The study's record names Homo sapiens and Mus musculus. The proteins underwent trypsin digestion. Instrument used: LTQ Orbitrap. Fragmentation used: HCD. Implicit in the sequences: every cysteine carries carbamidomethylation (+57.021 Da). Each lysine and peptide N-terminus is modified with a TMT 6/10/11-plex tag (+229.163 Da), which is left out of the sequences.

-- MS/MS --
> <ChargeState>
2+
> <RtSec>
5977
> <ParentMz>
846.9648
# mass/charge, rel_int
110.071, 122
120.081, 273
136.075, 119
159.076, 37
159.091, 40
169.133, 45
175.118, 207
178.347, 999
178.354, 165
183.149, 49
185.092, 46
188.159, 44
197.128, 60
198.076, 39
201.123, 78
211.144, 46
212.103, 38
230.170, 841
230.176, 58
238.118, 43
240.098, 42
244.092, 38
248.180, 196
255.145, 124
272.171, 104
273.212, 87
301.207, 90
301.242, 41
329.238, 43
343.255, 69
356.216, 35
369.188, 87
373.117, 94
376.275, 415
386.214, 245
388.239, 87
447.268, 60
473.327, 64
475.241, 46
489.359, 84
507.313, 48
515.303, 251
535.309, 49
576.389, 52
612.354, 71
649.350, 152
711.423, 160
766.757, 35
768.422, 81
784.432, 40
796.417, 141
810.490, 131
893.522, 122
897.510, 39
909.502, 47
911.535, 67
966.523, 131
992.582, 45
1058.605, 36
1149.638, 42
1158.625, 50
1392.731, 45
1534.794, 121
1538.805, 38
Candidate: ASFNFLGLLDNPR (prob. 0.99)
Elemental formula: C75[13C]4H122N19[15N]O21 | Calculated monoisotopic mass: 1691.9198 Da | Error: -2.8 ppm | Intensity explained: 40% | Cleavages seen: 10 of 12 | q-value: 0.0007 | Source protein: Serine palmitoyltransferase 1 (SPTLC1, O15269) | Measured neutral mass: 1691.915 Da | Order not fixed by the main ion series: L8-D10
Interpreted peaks: imm. F = 120.081, y1 = 175.118, intact tag = 230.170, y2-NH3 = 255.145, y2 = 272.171, a1 = 273.212, b1 = 301.207, y3-NH3 = 369.188, y3 = 386.214, b2 = 388.239, a3 = 507.313, b3 = 535.309, b4 = 649.350, a5 = 768.422, y7 = 784.432, b5 = 796.417, y8 = 897.510, b6 = 909.502, b7 = 966.523, y10 = 1158.625, y12 = 1392.731